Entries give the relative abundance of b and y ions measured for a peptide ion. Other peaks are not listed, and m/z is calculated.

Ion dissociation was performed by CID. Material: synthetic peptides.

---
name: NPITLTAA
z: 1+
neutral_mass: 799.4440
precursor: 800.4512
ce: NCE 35
mz_array: [325.1870, 426.2347, 476.2715, 539.3188, 589.3555, 640.3665, 686.4083, 711.4036]
intensity_array: [0.119, 0.102, 0.068, 0.203, 0.017, 0.813, 0.068, 1.000]
label: ["b3+", "b4+", "y5+", "b5+", "y6+", "b6+", "y7+", "b7+"]

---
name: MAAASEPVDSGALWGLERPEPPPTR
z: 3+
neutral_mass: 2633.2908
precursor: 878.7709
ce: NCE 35
mz_array: [274.1220, 345.1591, 561.2337, 567.3250, 624.8384, 717.8781, 838.4493, 939.4789, 1037.5394, 1102.0608, 1145.5768, 1181.0953, 1216.6139, 1252.1324]
intensity_array: [0.020, 0.020, 0.040, 0.030, 0.020, 0.020, 0.030, 0.030, 1.000, 0.160, 0.360, 0.150, 0.120, 0.030]
label: ["b3+", "b4+", "b6+", "y5+", "y11++", "y12++", "y15++", "y17++", "y19++", "y20++", "y21++", "y22++", "y23++", "y24++"]

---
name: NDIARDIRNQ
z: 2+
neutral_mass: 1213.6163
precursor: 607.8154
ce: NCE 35
mz_array: [230.0771, 343.1612, 401.2199, 414.1983, 436.7385, 493.2805, 530.3045, 550.7940, 685.3264]
intensity_array: [0.030, 0.430, 0.030, 0.010, 0.030, 1.000, 0.050, 0.030, 0.020]
label: ["b2+", "b3+", "y6++", "b4+", "y7++", "y8++", "y4+", "y9++", "b6+"]

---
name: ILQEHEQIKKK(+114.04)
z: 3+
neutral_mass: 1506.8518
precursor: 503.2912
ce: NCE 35
mz_array: [227.1754, 261.1557, 355.2340, 379.7478, 389.2507, 444.2691, 484.2766, 512.7985, 517.3456, 577.3198, 624.3589, 630.4297, 641.3491, 697.8912, 750.3781]
intensity_array: [0.080, 0.020, 0.020, 0.020, 0.020, 0.020, 0.140, 0.070, 0.020, 0.220, 0.030, 0.010, 1.000, 0.520, 0.010]
label: ["b2+", "y1+", "b3+", "y5++", "y2+", "y6++", "b4+", "y7++", "y3+", "y8++", "b10++", "y4+", "y9++", "y10++", "b6+"]

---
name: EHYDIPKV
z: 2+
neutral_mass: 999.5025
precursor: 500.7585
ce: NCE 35
mz_array: [228.6627, 246.1812, 267.1088, 273.1032, 286.1761, 343.2340, 367.7078, 378.1716, 430.1721, 436.2372, 442.2191, 456.3181, 545.1990, 571.3450, 658.2831, 734.4083, 755.3359, 883.4308]
intensity_array: [0.030, 0.120, 0.190, 0.010, 0.020, 0.660, 0.020, 0.030, 0.120, 0.150, 1.000, 0.350, 0.140, 0.200, 0.330, 0.450, 0.100, 0.040]
label: ["y4++", "y2+", "b2+", "b4++", "y5++", "y3+", "y6++", "b6++", "b3+", "y7++", "b7++", "y4+", "b4+", "y5+", "b5+", "y6+", "b6+", "b7+"]

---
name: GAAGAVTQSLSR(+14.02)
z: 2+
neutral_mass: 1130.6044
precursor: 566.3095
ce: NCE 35
mz_array: [189.1346, 200.1030, 257.1244, 276.1666, 328.1616, 353.1981, 389.2507, 402.7323, 427.2299, 438.2509, 466.7616, 476.2827, 502.2802, 528.2776, 537.7988, 604.3413, 656.3362, 705.3890, 743.3682, 804.4574, 856.4523, 875.4945, 932.5160, 943.4843, 1003.5531]
intensity_array: [0.040, 0.020, 0.050, 0.260, 0.270, 0.010, 0.220, 0.010, 0.520, 0.020, 0.110, 0.410, 0.260, 0.210, 0.090, 0.290, 0.190, 1.000, 0.130, 0.570, 0.210, 0.080, 0.080, 0.060, 0.010]
label: ["y1+", "b3+", "b4+", "y2+", "b5+", "y6++", "y3+", "y7++", "b6+", "y8++", "y9++", "y4+", "y10++", "b7+", "y11++", "y5+", "b8+", "y6+", "b9+", "y7+", "b10+", "y8+", "y9+", "b11+", "y10+"]

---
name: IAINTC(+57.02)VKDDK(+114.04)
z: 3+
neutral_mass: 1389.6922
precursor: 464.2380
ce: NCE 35
mz_array: [185.1284, 261.1557, 298.2125, 359.6901, 376.1827, 412.2554, 439.7055, 450.7522, 490.2293, 491.2096, 508.2657, 547.2507, 565.7792, 603.7928, 619.3046, 639.3113, 718.3730, 979.4513]
intensity_array: [0.130, 0.040, 0.020, 0.010, 0.030, 0.020, 0.070, 0.030, 0.040, 0.010, 0.040, 0.200, 0.090, 1.000, 0.020, 0.440, 0.010, 0.010]
label: ["b2+", "y1+", "b3+", "y5++", "y2+", "b4+", "y6++", "b8++", "y7++", "y3+", "b9++", "y8++", "b10++", "y9++", "y4+", "y10++", "y5+", "y7+"]

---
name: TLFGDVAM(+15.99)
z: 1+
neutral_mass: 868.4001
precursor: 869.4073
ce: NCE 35
mz_array: [336.1588, 362.2074, 419.2289, 451.1857, 508.2072, 534.2559, 633.3243, 655.2756, 704.3614, 768.3597]
intensity_array: [0.060, 0.020, 0.080, 0.050, 0.200, 0.200, 0.830, 1.000, 0.750, 0.020]
label: ["y3+", "b3+", "b4+", "y4+", "y5+", "b5+", "b6+", "y6+", "b7+", "y7+"]